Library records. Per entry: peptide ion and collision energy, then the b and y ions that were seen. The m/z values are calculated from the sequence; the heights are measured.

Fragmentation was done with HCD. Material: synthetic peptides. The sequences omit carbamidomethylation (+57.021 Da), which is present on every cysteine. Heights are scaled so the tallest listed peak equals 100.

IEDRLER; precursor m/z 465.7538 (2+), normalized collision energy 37
175.119/73 "y1"
243.134/14 "b2"
287.177/79 "y4²⁺"
304.162/9 "y2"
314.177/1 "b5²⁺"
344.690/100 "y5²⁺"
358.161/2 "b3"
409.212/12 "y6²⁺"
417.246/25 "y3"
514.262/22 "b4"
573.347/2 "y4"
627.346/4 "b5"
688.374/1 "y5"
756.389/16 "b6"
817.416/2 "y6"

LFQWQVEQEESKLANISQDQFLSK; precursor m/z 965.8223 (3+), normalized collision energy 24
147.113/7 "y1"
234.145/16 "y2"
261.160/34 "b2"
347.229/11 "y3"
389.218/65 "b3"
494.297/9 "y4"
533.282/2 "y9²⁺"
575.298/19 "b4"
622.356/14 "y5"
703.356/17 "b5"
737.383/12 "y6"
746.412/5 "y13²⁺"
766.873/8 "b12²⁺"
789.928/13 "y14²⁺"
802.425/25 "b6"
823.415/9 "b13²⁺"
854.449/9 "y15²⁺"
858.933/15 "b14²⁺"
865.441/17 "y7"
915.955/17 "b15²⁺"
918.971/14 "y16²⁺"
931.467/9 "b7"
952.473/100 "y8"
972.497/17 "b16²⁺"
983.000/19 "y17²⁺"
1047.521/56 "y18²⁺"
1059.526/5 "b8"
1065.557/20 "y9"
1097.055/58 "y19²⁺"
1137.556/3 "b19²⁺"
1161.085/49 "y20²⁺"
1179.600/39 "y10"
1188.568/5 "b9"
1250.638/27 "y11"
1254.124/79 "y21²⁺"
1275.119/3 "b21²⁺"
1317.611/5 "b10"
1318.154/23 "y22²⁺"
1331.661/3 "b22²⁺"
1363.722/6 "y12"
1391.688/4 "y23²⁺"
1404.643/6 "b11"
1716.859/3 "b14"

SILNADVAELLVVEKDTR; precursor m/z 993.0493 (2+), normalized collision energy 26
175.119/13 "y1"
201.123/32 "b2"
276.167/99 "y2"
391.194/12 "y3"
428.250/19 "b4"
499.287/24 "b5"
614.314/25 "b6"
648.331/43 "y5"
713.383/22 "b7"
747.400/47 "y6"
784.420/15 "b8"
836.449/61 "y15²⁺"
846.468/53 "y7"
892.991/84 "y16²⁺"
913.463/14 "b9"
959.552/43 "y8"
1072.636/33 "y9"
1139.631/17 "b11"
1201.679/62 "y10"
1238.699/12 "b12"
1272.716/100 "y11"
1371.784/21 "y12"
1486.811/38 "y13"
1557.848/15 "y14"
1709.932/39 "b16"

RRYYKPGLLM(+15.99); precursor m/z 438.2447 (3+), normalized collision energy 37
157.108/5 "b2²⁺"
166.053/92 "y1"
279.137/11 "y2"
313.210/3 "b2"
320.172/3 "b4²⁺"
384.219/19 "b5²⁺"
432.746/4 "b6²⁺"
461.256/37 "b7²⁺"
476.273/2 "b3"
517.798/100 "b8²⁺"
574.340/25 "b9²⁺"
639.336/23 "b4"
767.431/5 "b5"
864.484/2 "b6"
921.505/7 "b7"
1034.589/2 "b8"

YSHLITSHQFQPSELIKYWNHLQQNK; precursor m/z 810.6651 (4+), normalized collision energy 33
131.081/7 "y2²⁺"
147.113/31 "y1"
251.103/8 "b2"
261.156/36 "y2"
388.162/96 "b3"
389.214/18 "y3"
470.238/9 "b8²⁺"
501.246/56 "b4"
517.273/31 "y4"
534.267/90 "b9²⁺"
534.273/90 "y8²⁺"
607.801/36 "b10²⁺"
614.330/32 "b5"
615.804/11 "y9²⁺"
630.357/31 "y5"
633.336/14 "y15³⁺"
671.831/43 "b11²⁺"
715.377/15 "b6"
736.394/25 "y11²⁺"
767.416/41 "y6"
802.409/39 "b7"
813.417/18 "y19³⁺"
842.428/25 "y20³⁺"
857.457/14 "y13²⁺"
881.459/26 "y7"
908.462/20 "b22³⁺"
939.468/23 "b8"
941.478/33 "b16²⁺"
949.500/100 "y15²⁺"
951.500/21 "y23³⁺"
1005.526/38 "b17²⁺"
1067.527/50 "b9"
1067.538/50 "y8"
1087.057/19 "b18²⁺"
1087.063/19 "y17²⁺"
1214.595/24 "b10"
1230.601/47 "y9"
1342.654/24 "b11"
1358.696/24 "y10"

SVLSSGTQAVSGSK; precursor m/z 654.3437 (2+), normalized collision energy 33
147.113/55 "y1"
187.108/49 "b2"
234.145/13 "y2"
378.198/49 "y4"
477.267/17 "y5"
548.304/23 "y6"
561.293/11 "y12²⁺"
676.362/11 "y7"
760.384/14 "b8"
834.432/51 "y9"
921.464/90 "y10"
1008.496/100 "y11"

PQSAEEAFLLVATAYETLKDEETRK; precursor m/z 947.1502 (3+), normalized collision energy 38
147.113/24 "y1"
226.119/100 "b2"
313.151/43 "b3"
404.262/17 "y3"
513.230/20 "b5"
662.347/83 "y5"
713.310/37 "b7"
777.374/36 "y6"
827.918/19 "y14²⁺"
860.378/26 "b8"
877.452/14 "y15²⁺"
905.469/25 "y7"
973.463/35 "b9"
1018.553/24 "y8"
1086.547/18 "b10"
1119.600/33 "y9"
1411.706/34 "y11"
1482.743/35 "y12"
1583.791/36 "y13"
1654.828/40 "y14"

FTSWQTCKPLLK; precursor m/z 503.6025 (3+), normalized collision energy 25
147.113/4 "y1"
235.670/1 "y4²⁺"
249.123/15 "b2"
260.197/1 "y2"
336.155/1 "b3"
373.281/1 "y3"
379.733/1 "y6²⁺"
430.257/1 "y7²⁺"
470.334/4 "y4"
494.286/5 "y8²⁺"
568.763/1 "b9²⁺"
587.326/11 "y9²⁺"
598.429/1 "y5"
625.305/1 "b10²⁺"
630.842/100 "y10²⁺"
650.293/1 "b5"
681.366/50 "y11²⁺"
758.459/2 "y6"
859.507/6 "y7"
911.372/1 "b7"
987.566/3 "y8"
1173.645/1 "y9"
1249.603/1 "b10"

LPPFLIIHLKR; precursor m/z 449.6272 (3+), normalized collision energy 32
175.119/32 "y1"
211.144/18 "b2"
277.182/10 "y4²⁺"
303.214/7 "y2"
333.724/6 "y5²⁺"
390.266/8 "y6²⁺"
416.298/19 "y3"
446.808/24 "y7²⁺"
455.265/5 "b4"
520.342/26 "y8²⁺"
553.357/41 "y4"
568.349/9 "b5"
568.869/100 "y9²⁺"
617.395/20 "y10²⁺"
666.441/52 "y5"
681.433/6 "b6"
779.525/36 "y6"
892.609/41 "y7"
1039.677/15 "y8"
1136.730/3 "y9"

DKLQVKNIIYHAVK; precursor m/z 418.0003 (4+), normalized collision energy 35
147.113/88 "y1"
227.642/31 "y4²⁺"
244.129/29 "b2"
246.181/23 "y2"
309.174/24 "y5²⁺"
317.218/75 "y3"
357.213/30 "b3"
365.716/17 "y6²⁺"
413.743/45 "b7²⁺"
422.258/16 "y7²⁺"
438.263/9 "y11³⁺"
451.594/11 "b11³⁺"
454.277/69 "y4"
470.285/28 "b8²⁺"
475.273/5 "b12³⁺"
475.957/16 "y12³⁺"
485.272/36 "b4"
526.827/5 "b9²⁺"
543.327/15 "y9²⁺"
584.340/36 "b5"
592.861/4 "y10²⁺"
608.358/6 "b10²⁺"
617.341/100 "y5"
712.435/19 "b6"
713.432/6 "y12²⁺"
730.425/52 "y6"
826.478/7 "b7"
843.509/13 "y7"
939.562/13 "b8"
957.552/16 "y8"

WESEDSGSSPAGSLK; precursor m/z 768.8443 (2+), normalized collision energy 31
147.113/11 "y1"
260.197/6 "y2"
316.129/52 "b2"
347.229/6 "y3"
403.161/11 "b3"
404.250/12 "y4"
572.340/46 "y6"
659.372/22 "y7"
746.404/21 "y8"
803.426/43 "y9"
890.458/47 "y10"
1005.485/39 "y11"
1134.527/22 "y12"
1221.559/100 "y13"
1350.602/17 "y14"

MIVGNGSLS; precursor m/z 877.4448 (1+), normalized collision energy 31
219.134/8 "y2"
245.132/54 "b2"
344.200/21 "b3"
401.222/21 "b4"
477.230/16 "y5"
515.265/25 "b5"
534.252/45 "y6"
572.286/29 "b6"
633.320/100 "y7"
659.318/31 "b7"
772.402/23 "b8"

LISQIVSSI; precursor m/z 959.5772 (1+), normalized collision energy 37
132.102/3 "y1"
219.134/6 "y2"
227.175/100 "b2"
306.166/4 "y3"
314.207/19 "b3"
442.266/42 "b4"
555.350/9 "b5"

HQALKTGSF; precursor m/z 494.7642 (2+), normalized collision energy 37
166.086/100 "y1"
253.118/7 "y2"
266.125/24 "b2"
310.140/2 "y3"
337.162/10 "b3"
368.709/2 "b7²⁺"
411.187/2 "y4"
450.246/11 "b4"
539.282/11 "y5"
652.366/5 "y6"
723.404/9 "y7"
851.462/2 "y8"